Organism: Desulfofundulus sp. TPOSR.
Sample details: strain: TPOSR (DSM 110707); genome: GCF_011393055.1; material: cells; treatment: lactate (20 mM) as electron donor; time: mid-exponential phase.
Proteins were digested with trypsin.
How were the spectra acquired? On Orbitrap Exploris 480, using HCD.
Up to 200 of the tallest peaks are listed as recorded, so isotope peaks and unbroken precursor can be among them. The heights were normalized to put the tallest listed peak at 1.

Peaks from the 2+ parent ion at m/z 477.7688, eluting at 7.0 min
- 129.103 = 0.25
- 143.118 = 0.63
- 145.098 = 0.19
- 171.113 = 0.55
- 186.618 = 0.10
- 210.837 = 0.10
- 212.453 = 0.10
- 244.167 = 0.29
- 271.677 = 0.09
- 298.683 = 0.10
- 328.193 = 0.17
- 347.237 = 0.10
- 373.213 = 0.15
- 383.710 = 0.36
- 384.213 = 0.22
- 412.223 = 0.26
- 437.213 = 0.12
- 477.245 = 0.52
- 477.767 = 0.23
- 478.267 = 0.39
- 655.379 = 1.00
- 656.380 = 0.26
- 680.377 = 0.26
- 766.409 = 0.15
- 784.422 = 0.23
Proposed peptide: AVEPGKEPK
Certainty: 98%
Calculated mass: 953.5182 Da
Precursor mass error: +5.1 ppm
Bond coverage: 4 of 8
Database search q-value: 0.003
Source protein: CO-methylating acetyl-CoA synthase (SAMN02745219_00980, A0A1M6DN89)
Location: 14-22
Precursor neutral mass: 953.523 Da
Order taken from the database: A1-V2, P4-K6, P8-K9
What each peak is:
244.167 y2
373.213 y3
655.379 y6
328.193 y6(2+)
784.422 y7
171.113 b2
129.103 y1-H2O
766.409 y7-H2O
383.710 y7-H2O(2+)
143.118 a2
477.767 prec(2+)
412.223 int EPGK
384.213 y7-H2O(2+) M+1
656.380 y6 M+1